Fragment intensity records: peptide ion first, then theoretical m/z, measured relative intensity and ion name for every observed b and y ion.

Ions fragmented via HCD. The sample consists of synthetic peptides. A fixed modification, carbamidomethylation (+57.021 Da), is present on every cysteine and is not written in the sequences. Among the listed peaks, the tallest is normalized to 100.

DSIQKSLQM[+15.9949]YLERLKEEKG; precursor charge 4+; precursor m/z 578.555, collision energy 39
[203.07, 70] b2+
[204.13, 100] y2+
[316.15, 6] b3+
[333.18, 45] y3+
[422.23, 12] y10+++
[430.25, 10] y7++
[444.21, 28] b4+
[462.22, 22] y4+
[494.77, 18] y8++
[551.32, 38] y9++
[572.30, 8] b5+
[590.31, 16] y5+
[623.34, 23] y15+++
[632.85, 46] y10++
[659.34, 21] b6+
[660.35, 76] b16+++
[703.40, 11] y6+
[706.37, 27] y11++
[770.40, 15] y12++
[772.42, 11] b7+
[826.94, 13] y13++
[859.50, 12] y7+
[870.45, 43] y14++
[934.50, 17] y15++
[988.54, 12] y8+
[1101.63, 12] y9+
[1264.69, 9] y10+

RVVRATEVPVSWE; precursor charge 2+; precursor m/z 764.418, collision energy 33
[148.06, 21] y1+
[256.18, 11] b2+
[334.14, 41] y2+
[342.22, 3] b6++
[355.25, 6] b3+
[406.74, 60] b7++
[421.17, 27] y3+
[456.27, 47] b8++
[504.80, 51] b9++
[511.35, 8] b4+
[554.34, 71] b10++
[582.38, 4] b5+
[597.85, 100] b11++
[617.29, 73] y5+
[690.89, 69] b12++
[716.36, 21] y6+
[812.47, 21] b7+
[911.54, 27] b8+
[1107.66, 13] b10+
[1272.66, 5] y11+
[1371.73, 7] y12+

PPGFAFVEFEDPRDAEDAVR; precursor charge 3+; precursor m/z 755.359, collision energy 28
[175.12, 1] y1+
[195.11, 1] b2+
[252.13, 1] b3+
[345.22, 3] y3+
[399.20, 1] b4+
[460.25, 1] y4+
[470.24, 1] b5+
[514.76, 100] y9++
[572.27, 1] y10++
[589.29, 1] y5+
[617.31, 1] b6+
[660.33, 1] y6+
[710.33, 1] y12++
[716.38, 1] b7+
[745.36, 1] b13++
[774.85, 1] y13++
[775.36, 1] y7+
[802.87, 1] b14++
[824.38, 1] y14++
[845.42, 1] b8+
[897.92, 1] y15++
[902.91, 1] b16++
[933.44, 1] y16++
[960.43, 1] b17++
[992.49, 1] b9+
[1006.97, 1] y17++
[1028.51, 1] y9+
[1035.48, 1] y18++
[1045.48, 1] b19++
[1084.01, 2] y19++
[1121.53, 1] b10+
[1236.56, 16] b11+

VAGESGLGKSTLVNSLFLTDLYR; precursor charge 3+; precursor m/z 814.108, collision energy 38
[171.11, 41] b2+
[175.12, 31] y1+
[228.13, 21] b3+
[338.18, 10] y2+
[357.18, 5] b4+
[444.21, 6] b5+
[451.27, 61] y3+
[494.26, 3] b11++
[501.23, 5] b6+
[566.29, 22] y4+
[614.31, 9] b7+
[667.34, 54] y5+
[671.34, 3] b8+
[700.87, 3] b15++
[727.41, 2] y12++
[780.43, 64] y6+
[799.43, 7] b9+
[886.46, 5] b10+
[927.49, 100] y7+
[987.51, 7] b11+
[1040.58, 22] y8+
[1042.57, 5] y19++
[1100.59, 13] b12+
[1127.61, 18] y9+
[1199.66, 4] b13+
[1241.65, 30] y10+
[1340.72, 10] y11+
[1453.80, 3] y12+
[1554.85, 3] y13+
[1641.88, 6] y14+